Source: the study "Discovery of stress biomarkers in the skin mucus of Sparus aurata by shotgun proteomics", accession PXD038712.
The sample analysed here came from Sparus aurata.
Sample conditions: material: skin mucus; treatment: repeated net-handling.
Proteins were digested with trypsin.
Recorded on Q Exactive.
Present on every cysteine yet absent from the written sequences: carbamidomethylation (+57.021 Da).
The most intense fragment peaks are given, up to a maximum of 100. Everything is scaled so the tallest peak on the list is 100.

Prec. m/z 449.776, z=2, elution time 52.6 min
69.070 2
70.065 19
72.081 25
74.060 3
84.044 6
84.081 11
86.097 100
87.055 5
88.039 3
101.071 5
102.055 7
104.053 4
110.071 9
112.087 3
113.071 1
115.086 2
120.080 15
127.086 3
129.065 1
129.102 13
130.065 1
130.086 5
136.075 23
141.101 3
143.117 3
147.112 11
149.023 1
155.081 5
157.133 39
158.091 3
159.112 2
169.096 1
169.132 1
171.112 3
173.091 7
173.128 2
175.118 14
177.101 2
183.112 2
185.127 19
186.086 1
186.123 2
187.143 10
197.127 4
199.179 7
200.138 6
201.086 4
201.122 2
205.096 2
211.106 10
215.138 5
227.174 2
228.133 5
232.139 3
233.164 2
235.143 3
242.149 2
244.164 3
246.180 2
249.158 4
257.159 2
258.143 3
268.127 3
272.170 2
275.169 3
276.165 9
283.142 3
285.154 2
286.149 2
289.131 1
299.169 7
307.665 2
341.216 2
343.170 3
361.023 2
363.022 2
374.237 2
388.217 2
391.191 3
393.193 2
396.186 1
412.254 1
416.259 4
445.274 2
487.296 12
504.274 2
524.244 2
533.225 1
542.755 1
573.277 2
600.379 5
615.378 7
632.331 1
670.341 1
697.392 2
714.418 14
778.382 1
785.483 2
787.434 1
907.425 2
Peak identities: 86.097: imm(L/I), 157.133: a2, 185.127: b2, 175.118: y1, 714.418: y6, 487.296: y4, 299.169: b3, 84.044: imm(Q-NH3), 600.379: y5, 87.055: imm(N), 101.071: imm(Q), 416.259: y3, 112.087: imm(R-NH3), 158.091: y1-NH3, 697.392: y6-NH3, 286.149: y2-NH3, 412.254: b4
Match: AINIALQR
Assignment confidence: 98%
PTMs: none; Calculated mass: 897.5396 Da; Matched intensity: 41%; Bond coverage: 5 of 7; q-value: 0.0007; Protein's organism: Sparus aurata; Neutral mass: 897.537 Da; Order not shown by the fragments: A1-I2, L6-Q7
Probably co-isolated: LAVGLAVQK [z=2] - 147.112: y1, 275.169: y2, 341.216: b4, 374.237: y3, 445.274: y4, 615.378: y6, 785.483: y8